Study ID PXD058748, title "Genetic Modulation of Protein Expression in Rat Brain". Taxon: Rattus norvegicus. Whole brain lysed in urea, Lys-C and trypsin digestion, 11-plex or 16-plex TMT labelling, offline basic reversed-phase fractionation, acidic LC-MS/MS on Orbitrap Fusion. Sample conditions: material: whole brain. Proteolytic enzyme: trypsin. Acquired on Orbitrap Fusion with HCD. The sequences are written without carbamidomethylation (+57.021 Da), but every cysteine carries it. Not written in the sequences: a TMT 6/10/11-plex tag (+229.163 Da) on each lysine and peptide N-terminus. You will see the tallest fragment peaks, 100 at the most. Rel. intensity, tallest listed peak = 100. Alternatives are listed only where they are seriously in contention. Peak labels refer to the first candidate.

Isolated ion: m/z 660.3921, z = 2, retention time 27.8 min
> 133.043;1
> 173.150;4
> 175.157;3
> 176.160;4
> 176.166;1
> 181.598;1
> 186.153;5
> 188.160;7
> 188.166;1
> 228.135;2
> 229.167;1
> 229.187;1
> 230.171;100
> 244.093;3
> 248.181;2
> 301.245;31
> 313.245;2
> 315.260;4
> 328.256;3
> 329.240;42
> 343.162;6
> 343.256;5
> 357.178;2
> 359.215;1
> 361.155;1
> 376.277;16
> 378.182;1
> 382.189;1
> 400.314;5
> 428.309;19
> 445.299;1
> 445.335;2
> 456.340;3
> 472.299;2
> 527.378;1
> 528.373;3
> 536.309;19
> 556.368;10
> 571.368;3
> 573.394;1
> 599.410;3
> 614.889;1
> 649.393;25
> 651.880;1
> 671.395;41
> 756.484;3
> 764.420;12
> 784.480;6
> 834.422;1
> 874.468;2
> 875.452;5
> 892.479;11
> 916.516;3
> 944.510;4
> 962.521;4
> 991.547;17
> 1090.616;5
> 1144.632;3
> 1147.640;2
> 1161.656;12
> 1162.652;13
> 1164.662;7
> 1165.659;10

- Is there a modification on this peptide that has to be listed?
  Modifications to report: none.

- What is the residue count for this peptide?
  It contains 7 residues.

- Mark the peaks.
  y_1 +K = 376.277, y_2 +C = 536.309, y_3 +L = 649.393, y_4 +D = 764.420, y_5 +Q = 892.479, y_6 +V = 991.547, b_1 +V = 329.240, b_2 +V = 428.309, b_3 +Q = 556.368, b_4 +D = 671.395, b_5 +L = 784.480, b_6 +C = 944.510, y_5-H2O = 874.468, y_5-NH3 = 875.452, a_1 = 301.245, a_2 = 400.314, a_3 = 528.373, a_5 = 756.484, a_6 = 916.516, precursor-NH3^2 = 651.880, int. VQ = 228.135, int. QD = 244.093, int. VQD = 343.162, int. QDL = 357.178, C(cam) immonium = 133.043, tag ion = 230.171

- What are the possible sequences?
  VVQDLCK
Estimated confidence: fairly confident, 85%
Competing matches: VVQDICK - doubtful, 10%
Leucine and isoleucine cannot be told apart here.

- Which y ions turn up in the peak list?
  y1, y2, y3, y4, y5 and y6.

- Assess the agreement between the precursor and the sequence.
  A theoretical m/z of 660.3915 puts the error at +0.9 ppm.